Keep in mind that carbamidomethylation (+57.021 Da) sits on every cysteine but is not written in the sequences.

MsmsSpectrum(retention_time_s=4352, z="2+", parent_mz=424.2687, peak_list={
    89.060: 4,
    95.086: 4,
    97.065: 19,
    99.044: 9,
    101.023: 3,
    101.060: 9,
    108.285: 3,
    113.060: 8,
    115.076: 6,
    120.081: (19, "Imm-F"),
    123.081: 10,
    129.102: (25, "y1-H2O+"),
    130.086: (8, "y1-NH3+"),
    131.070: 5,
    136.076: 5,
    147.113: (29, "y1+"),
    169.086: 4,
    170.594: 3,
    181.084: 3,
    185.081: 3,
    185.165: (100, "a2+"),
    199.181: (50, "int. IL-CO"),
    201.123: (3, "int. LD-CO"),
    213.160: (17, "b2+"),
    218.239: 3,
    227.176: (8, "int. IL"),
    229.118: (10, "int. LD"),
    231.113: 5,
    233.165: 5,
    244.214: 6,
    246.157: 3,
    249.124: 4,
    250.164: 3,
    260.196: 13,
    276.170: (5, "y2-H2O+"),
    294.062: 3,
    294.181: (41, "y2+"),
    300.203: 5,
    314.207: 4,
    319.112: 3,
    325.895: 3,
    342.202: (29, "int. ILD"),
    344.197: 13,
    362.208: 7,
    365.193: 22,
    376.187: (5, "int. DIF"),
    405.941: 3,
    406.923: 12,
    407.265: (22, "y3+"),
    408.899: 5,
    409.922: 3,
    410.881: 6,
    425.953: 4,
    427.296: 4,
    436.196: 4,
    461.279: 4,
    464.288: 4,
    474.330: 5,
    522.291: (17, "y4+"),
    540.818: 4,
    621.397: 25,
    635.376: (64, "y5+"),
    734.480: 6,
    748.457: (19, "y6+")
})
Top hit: VILDIFK (confidence 0.99)
Molecular formula: C42H70N8O10 | Bonds covered: 6 of 6 | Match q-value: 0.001 | Protein: RNA helicase (EHI_082600, C4M6A9) | Residues: 260-266 | Organism: Entamoeba histolytica | Precursor neutral mass: 846.523 Da | Residues whose order the peaks leave open: none

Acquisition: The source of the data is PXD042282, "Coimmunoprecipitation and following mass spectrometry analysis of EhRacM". Sampled organism(s): Entamoeba histolytica HM-1:IMSS. Conditions of this sample: strain: HM-1:IMSS; material: trophozoites; genotype: HA-EhRacM overexpression; treatment: DSP crosslinking; medium: BIS medium; extract: anti-HA co-immunoprecipitation eluate. Proteolysis was carried out with trypsin. The peptides were measured on Orbitrap Fusion Lumos.